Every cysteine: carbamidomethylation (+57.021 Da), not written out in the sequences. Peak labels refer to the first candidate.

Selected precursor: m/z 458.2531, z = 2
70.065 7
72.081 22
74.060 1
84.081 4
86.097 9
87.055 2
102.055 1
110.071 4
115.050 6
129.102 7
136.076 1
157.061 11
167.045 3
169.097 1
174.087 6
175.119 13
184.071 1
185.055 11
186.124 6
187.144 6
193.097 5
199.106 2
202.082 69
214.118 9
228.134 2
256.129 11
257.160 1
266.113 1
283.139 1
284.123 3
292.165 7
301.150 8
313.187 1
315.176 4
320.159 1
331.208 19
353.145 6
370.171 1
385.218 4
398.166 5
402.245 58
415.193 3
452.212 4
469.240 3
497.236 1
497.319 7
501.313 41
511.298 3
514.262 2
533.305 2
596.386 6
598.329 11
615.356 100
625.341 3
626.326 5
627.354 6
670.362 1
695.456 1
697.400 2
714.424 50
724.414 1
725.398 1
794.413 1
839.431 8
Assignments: {"Imm-V": 72.081, "Imm-N": 87.055, "a2": 174.087, "y1": 175.119, "b2-H2O": 184.071, "b2-NH3": 185.055, "int(NV-CO)": 186.124, "b2": 202.082, "int(NV)": 214.118, "int(VAG)": 228.134, "y2-NH3": 257.160, "b3-H2O": 283.139, "b3-NH3": 284.123, "b3": 301.150, "int(VNV)": 313.187, "y3": 331.208, "y4-NH3": 385.218, "b4-NH3": 398.166, "y4": 402.245, "b4": 415.193, "b5-NH3": 497.236, "y5": 501.313, "b5": 514.262, "y6-NH3": 598.329, "y6": 615.356, "y7-NH3": 697.400, "y7": 714.424}
Top candidate: SNVNVAGVR (99%)
Modifications: none; Elemental formula: C37H66N14O13; Precursor mass error: -1.9 ppm; Share of listed intensity explained: 75%

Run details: The sample was sourced from Schistosoma mansoni. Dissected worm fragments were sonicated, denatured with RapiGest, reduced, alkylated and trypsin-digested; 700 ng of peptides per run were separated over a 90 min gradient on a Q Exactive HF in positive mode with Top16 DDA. The sample: material: esophageal fragment of adult worm; time: adult, 45 days after mouse infection. Cleaved with trypsin. Data were collected on Q Exactive HF.